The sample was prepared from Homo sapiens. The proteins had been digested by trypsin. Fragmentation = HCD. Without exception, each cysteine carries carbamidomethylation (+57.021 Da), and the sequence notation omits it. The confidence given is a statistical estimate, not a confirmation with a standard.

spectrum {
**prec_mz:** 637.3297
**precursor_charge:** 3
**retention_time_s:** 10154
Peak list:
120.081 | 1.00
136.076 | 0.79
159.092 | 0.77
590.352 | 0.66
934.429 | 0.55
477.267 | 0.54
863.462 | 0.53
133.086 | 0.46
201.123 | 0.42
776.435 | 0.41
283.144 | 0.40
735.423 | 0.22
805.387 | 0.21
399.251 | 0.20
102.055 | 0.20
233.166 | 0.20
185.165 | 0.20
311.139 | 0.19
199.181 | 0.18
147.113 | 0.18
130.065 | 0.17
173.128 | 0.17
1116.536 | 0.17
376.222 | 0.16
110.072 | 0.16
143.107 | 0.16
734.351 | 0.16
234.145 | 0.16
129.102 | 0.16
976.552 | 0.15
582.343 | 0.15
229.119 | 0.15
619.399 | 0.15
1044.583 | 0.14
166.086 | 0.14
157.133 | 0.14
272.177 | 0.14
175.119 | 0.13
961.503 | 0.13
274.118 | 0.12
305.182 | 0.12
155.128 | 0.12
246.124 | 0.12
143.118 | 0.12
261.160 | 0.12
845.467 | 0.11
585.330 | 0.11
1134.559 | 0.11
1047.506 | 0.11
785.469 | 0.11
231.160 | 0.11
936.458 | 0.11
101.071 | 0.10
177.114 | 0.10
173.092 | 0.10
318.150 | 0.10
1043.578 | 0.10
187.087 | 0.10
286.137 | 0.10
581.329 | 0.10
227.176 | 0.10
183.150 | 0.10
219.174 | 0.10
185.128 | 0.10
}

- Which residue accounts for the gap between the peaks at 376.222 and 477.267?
  The distance between the peaks is 101.045, which fits the residue mass of threonine (T), 101.048.

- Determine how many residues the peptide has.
  Residues: 17.

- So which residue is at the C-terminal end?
  Lysine, i.e. K.

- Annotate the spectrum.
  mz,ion
101.07,immonium Q
102.06,immonium E
120.08,immonium F
129.10,y1-H2O
136.08,immonium Y
147.11,y1
159.09,immonium W
173.09,int(TA)
173.13,int(LS-CO)
201.12,int(LS)
234.15,y2
246.12,int(SW-CO)
274.12,int(SW)
305.18,y3
376.22,y4
477.27,y5
590.35,y6
734.35,b6
776.44,y7
805.39,b7
863.46,y8
934.43,b8
976.55,y9
1047.51,b9
1116.54,b10-H2O

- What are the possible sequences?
  FPYPTQAELSWLTAASK - very high

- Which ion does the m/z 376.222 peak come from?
  That peak, m/z 376.222, is y4: the last 4 residues (AASK), charge 1+.